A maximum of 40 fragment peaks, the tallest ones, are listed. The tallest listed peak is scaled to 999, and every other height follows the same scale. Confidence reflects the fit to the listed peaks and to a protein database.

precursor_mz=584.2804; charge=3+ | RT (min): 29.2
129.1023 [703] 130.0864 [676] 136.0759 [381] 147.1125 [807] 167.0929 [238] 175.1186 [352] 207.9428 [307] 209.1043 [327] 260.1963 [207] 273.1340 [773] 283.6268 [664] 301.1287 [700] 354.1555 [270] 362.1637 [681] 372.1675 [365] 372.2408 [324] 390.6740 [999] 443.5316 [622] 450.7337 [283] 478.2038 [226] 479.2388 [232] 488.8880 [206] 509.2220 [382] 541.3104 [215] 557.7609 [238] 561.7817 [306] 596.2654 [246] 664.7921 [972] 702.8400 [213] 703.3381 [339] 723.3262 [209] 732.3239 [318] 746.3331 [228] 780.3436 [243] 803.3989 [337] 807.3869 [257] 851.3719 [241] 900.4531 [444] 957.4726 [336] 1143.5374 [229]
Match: HYAHVD(cam)APGHADYIK (70%); alternatively none of these (30%)
Observed mass: 1749.819 Da
Peak annotations:
390.6740 b6++
664.7921 b12++
147.1125 y1
273.1340 a2
129.1023 y1-H2O
301.1287 b2
130.0864 y1-NH3
900.4531 y8
509.2220 b4
136.0759 Imm-Y
372.1675 b3
803.3989 y7
209.1043 internal AH
450.7337 y8++
354.1555 b3-H2O
807.3869 y14++
780.3436 b6
851.3719 b7
1143.5374 y10
746.3331 b13++
478.2038 internal PGHAD
260.1963 y2

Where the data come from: This one is from Amycolatopsis mediterranei S699. The sample: material: cells. Proteolysis was carried out with trypsin. Instrument used: Q Exactive.